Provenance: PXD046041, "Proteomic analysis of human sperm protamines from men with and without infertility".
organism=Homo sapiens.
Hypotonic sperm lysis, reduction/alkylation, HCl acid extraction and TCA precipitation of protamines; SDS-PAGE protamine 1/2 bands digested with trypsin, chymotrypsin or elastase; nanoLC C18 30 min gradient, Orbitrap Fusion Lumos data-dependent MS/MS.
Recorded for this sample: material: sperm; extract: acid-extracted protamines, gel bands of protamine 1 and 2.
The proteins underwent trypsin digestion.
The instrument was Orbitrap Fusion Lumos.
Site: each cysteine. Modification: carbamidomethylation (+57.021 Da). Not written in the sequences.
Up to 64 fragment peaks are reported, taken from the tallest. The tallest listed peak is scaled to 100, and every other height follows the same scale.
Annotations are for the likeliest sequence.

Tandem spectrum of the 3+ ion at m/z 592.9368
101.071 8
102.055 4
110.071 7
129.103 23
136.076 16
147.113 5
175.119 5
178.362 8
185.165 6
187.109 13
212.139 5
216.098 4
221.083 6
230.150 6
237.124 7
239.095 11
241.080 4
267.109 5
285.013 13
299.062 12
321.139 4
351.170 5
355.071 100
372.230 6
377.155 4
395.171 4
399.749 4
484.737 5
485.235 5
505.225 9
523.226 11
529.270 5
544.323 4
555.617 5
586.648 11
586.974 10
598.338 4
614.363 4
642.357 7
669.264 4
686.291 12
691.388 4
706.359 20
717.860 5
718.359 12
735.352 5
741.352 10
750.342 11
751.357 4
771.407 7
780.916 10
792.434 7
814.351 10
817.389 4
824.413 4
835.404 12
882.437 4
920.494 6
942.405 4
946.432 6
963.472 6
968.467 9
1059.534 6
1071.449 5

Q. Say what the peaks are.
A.
ion	m/z
Imm-Q	101.071
a1	102.055
Imm-H	110.071
y1-H2O	129.103
Imm-Y	136.076
y1	147.113
y2-NH3	187.109
b2	267.109
y3	351.170
b3-H2O	377.155
b3	395.171
int QELN	485.235
b4	523.226
y5-CH4SO	529.270
y6-CH4SO	642.357
b5-NH3	669.264
b5	686.291
y6	706.359
b6	814.351
y7-H2O	817.389
y7	835.404
b7	942.405
y8-NH3	946.432
b8	1071.449

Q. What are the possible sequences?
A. EHQQYQQELNQM[Oxidation]GK, near certain, 99%

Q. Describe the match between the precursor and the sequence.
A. The calculated m/z is 592.9372, so the error is -0.6 ppm.

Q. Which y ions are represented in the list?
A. y1, y3, y6 and y7.